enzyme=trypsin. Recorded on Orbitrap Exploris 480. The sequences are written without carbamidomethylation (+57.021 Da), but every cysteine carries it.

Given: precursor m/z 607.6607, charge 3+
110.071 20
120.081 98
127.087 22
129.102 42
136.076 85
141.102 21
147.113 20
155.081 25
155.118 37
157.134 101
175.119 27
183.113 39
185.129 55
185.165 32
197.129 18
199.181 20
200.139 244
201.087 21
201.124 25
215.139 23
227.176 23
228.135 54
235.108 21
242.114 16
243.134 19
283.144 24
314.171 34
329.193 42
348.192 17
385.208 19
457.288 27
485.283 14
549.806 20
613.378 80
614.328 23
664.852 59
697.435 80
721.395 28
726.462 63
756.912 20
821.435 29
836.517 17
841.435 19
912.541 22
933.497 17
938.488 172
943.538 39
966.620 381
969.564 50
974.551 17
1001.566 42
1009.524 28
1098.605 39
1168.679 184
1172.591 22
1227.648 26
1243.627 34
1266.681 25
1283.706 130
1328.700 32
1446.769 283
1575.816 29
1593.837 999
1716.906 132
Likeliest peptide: NIFYDSDIRPVIVGGR (90%)
Molecular formula: C82H129N23O24
Theoretical neutral mass: 1819.9581 Da
Matched intensity: 60%
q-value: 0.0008
Stretches of unproven order: N1-I2, S6-D7, I8-R9, P10-G15
Peaks accounted for: 1593.837 y14; 966.620 y9; 1446.769 y13; 200.139 a2; 1168.679 y11; 1283.706 y12; 120.081 Imm-F; 136.076 Imm-Y; 697.435 y7; 228.135 b2; 1575.816 y14-H2O; 175.119 y1; 1266.681 y12-NH3; 197.129 int(PV); 836.517 y8-NH3